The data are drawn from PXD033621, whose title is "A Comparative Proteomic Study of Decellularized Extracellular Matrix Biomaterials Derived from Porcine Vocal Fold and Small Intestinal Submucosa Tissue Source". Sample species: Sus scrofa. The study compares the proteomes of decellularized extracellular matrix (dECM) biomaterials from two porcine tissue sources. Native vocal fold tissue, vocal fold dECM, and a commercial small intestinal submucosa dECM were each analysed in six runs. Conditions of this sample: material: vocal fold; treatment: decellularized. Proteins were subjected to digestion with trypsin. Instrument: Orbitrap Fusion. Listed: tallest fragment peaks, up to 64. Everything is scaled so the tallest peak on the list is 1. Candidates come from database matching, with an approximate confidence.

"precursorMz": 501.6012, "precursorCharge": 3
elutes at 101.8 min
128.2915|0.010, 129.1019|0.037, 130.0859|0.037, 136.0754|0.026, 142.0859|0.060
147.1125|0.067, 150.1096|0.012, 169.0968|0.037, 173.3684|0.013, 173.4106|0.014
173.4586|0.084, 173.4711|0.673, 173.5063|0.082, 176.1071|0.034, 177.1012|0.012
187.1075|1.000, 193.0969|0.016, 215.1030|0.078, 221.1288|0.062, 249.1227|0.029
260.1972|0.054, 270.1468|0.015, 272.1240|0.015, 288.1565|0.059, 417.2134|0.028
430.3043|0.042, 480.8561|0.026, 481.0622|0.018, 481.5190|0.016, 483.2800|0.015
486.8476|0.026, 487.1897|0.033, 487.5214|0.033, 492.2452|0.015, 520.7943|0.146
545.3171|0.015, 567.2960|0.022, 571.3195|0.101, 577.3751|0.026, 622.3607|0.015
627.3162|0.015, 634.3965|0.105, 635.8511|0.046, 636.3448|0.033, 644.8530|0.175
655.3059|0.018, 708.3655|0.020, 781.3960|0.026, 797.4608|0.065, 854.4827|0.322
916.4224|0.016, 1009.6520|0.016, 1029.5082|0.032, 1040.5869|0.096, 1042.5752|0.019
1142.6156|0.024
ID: DVFTK[Carboxymethyl]GYGFGLIK (0.75); alternatively another sequence or form (0.25)
Fragment matches: 187.1075 [a2+], 854.4827 [y8+], 644.8530 [y11++], 520.7943 [y9++], 634.3965 [y6+], 571.3195 [y10++], 1040.5869 [y9+], 215.1030 [b2+], 147.1125 [y1+], 797.4608 [y7+], 221.1288 [FT-CO internal], 288.1565 [TK[Carboxymethyl] internal], 260.1972 [y2+], 635.8511 [y11-H2O++], 430.3043 [y4+], 129.1019 [y1-H2O+], 130.0859 [y1-NH3+], 636.3448 [y11-NH3++], 249.1227 [FT internal], 136.0754 [imm. Y], 577.3751 [y5+], 270.1468 [TK[Carboxymethyl]-H2O internal], 492.2452 [FTK[Carboxymethyl]G internal]